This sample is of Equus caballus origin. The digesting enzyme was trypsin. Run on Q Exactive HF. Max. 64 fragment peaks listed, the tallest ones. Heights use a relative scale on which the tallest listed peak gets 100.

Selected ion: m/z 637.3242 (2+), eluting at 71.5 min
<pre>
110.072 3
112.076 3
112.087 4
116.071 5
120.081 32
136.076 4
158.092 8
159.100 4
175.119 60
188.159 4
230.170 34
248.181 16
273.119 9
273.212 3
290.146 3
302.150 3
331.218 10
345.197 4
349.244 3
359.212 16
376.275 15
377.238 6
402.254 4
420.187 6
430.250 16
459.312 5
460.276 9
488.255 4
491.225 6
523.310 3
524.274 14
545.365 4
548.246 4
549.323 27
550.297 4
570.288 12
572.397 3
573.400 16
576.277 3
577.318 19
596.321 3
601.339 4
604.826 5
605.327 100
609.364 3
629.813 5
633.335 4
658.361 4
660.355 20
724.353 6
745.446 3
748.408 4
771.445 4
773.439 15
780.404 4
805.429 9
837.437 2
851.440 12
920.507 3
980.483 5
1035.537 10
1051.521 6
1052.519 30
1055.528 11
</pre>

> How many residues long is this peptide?
Number of residues: 8.

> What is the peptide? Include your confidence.
(tmt)-EAFM(ox)LFDR
Confidence: 0.99

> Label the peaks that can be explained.
112.087 [imm R-NH3], 120.081 [imm F], 158.092 [y1-NH3], 175.119 [y1], 230.170 [whole tag], 273.119 [y2-NH3], 290.146 [y2], 331.218 [a1], 359.212 [b1], 402.254 [a2], 420.187 [y3-NH3], 430.250 [b2], 549.323 [a3], 550.297 [y4], 577.318 [b3], 605.327 [precursor-CH4SO^2+], 633.335 [y5-CH4SO], 660.355 [b4-CH4SO], 724.353 [b4], 773.439 [b5-CH4SO], 780.404 [y6-CH4SO], 837.437 [b5], 851.440 [y7-CH4SO], 920.507 [b6-CH4SO], 1035.537 [b7-CH4SO]